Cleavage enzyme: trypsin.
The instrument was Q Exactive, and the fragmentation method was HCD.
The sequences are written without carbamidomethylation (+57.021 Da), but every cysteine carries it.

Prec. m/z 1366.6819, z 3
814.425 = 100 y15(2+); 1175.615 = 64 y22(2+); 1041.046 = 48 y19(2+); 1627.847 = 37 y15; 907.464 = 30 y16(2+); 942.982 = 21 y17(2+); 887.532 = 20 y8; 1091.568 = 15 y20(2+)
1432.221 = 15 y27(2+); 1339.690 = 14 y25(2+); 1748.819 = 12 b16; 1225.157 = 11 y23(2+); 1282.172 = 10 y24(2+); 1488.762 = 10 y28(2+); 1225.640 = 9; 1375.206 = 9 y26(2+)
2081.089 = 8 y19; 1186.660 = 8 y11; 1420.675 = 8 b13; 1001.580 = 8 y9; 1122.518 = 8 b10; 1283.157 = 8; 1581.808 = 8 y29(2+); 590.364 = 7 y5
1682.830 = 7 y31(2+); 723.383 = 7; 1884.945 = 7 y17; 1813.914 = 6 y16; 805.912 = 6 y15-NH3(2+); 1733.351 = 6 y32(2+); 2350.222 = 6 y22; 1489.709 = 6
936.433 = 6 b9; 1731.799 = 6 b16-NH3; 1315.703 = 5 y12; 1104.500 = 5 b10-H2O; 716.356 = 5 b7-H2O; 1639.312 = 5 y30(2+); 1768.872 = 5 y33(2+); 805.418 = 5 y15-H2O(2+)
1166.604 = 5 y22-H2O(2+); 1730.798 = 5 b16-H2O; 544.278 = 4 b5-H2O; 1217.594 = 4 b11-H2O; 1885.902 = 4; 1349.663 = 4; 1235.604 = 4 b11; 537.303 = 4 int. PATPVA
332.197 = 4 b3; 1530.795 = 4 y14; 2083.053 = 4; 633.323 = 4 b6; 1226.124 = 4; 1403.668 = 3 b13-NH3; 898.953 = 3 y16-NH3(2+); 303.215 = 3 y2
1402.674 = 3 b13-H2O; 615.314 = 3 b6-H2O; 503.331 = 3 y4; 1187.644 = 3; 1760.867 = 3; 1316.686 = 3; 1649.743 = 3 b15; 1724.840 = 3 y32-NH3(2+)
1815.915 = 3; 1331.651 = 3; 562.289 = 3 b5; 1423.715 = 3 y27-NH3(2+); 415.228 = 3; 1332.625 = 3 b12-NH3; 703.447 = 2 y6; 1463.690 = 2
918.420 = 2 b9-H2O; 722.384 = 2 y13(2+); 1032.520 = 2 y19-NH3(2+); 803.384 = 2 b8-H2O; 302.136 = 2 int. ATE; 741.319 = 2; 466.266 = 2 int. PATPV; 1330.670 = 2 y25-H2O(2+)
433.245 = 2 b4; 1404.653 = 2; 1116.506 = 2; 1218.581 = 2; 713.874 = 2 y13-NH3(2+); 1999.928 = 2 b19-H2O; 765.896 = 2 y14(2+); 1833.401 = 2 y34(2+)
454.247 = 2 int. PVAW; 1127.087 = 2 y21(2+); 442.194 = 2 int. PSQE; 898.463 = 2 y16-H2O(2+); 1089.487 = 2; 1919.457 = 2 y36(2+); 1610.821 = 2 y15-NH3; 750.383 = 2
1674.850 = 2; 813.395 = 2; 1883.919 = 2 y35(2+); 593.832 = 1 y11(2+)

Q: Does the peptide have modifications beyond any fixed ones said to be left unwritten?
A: The answer is yes: deamidation on N14.

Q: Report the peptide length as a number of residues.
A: The peptide is 38 residues long.

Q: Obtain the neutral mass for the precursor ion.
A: Mass (neutral) 4097.024 Da, computed as (m/z − 1.00728) × 3.

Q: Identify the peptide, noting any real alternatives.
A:
1. LFATEATSDWLNAN[+0.9840]NVPATPVAWPSQEGQNPSLSSIRK (prob. 85%)
2. LFATEATSDWLNANN[+0.9840]VPATPVAWPSQEGQNPSLSSIRK (prob. 10%)

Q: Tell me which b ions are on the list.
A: b3, b4, b5, b6, b9, b10, b11, b13, b15 and b16.

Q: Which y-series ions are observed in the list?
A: y2, y4, y5, y6, y8, y9, y11, y12, y13, y14, y15, y16, y17, y19, y20, y21, y22, y23, y24, y25, y26, y27, y28, y29, y30, y31, y32, y33, y34, y35 and y36.